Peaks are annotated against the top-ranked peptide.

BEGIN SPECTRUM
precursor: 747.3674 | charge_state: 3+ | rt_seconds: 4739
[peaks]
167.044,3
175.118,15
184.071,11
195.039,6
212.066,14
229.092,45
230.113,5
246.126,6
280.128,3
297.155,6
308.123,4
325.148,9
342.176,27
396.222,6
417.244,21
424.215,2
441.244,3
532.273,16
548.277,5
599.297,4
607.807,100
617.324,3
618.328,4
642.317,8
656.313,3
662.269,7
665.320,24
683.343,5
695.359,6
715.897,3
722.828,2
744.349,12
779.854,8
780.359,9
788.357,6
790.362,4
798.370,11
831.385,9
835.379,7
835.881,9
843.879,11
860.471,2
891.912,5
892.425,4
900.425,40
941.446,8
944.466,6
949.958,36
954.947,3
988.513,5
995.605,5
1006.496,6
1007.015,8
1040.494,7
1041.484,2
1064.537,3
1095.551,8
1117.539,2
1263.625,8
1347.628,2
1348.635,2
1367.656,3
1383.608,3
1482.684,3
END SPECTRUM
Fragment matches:
| m/z | ion |
|---|---|
| 175.118 | y1 |
| 212.066 | b2-NH3 |
| 229.092 | b2 |
| 325.148 | b3-NH3 |
| 342.176 | b3 |
| 417.244 | y3 |
| 424.215 | b4-NH3 |
| 441.244 | b4 |
| 532.273 | y4 |
| 599.297 | y10-NH3++ |
| 607.807 | y10++ |
| 656.313 | y11-H2O++ |
| 665.320 | y11++ |
| 722.828 | y12++ |
| 744.349 | y6 |
| 779.854 | y13++ |
| 780.359 | y13++ M+1 |
| 831.385 | y7 |
| 843.879 | y14++ |
| 891.912 | y15-NH3++ |
| 900.425 | y15++ |
| 941.446 | y16-NH3++ |
| 944.466 | y8 |
| 949.958 | y16++ |
| 1006.496 | y17++ |
Ranked matches:
* NNIVIQNDN[Deamidated]NRLSPDDIER [0.95]
Modified residues: deamidation on N9; Chemical formula: C91H150N30O36; Calculated monoisotopic mass: 2239.0829 Da; Precursor mass error: -1.1 ppm; Share of listed intensity explained: 69%; Backbone bonds with an ion: 14 of 18; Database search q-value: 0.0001; From protein: HSPA5 (MEDL_40066, A0A8S3T5E1); Order not fixed by the main ion series: N10-R11, P14-D15, I17-E18

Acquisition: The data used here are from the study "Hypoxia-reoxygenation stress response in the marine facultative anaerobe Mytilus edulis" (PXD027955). Sample: Mytilus edulis. Experimental condition: material: digestive gland mitochondria; extract: phosphoprotein enrichment; treatment: normoxic control. For digestion, trypsin was used. Measurements were performed with Q Exactive as the instrument.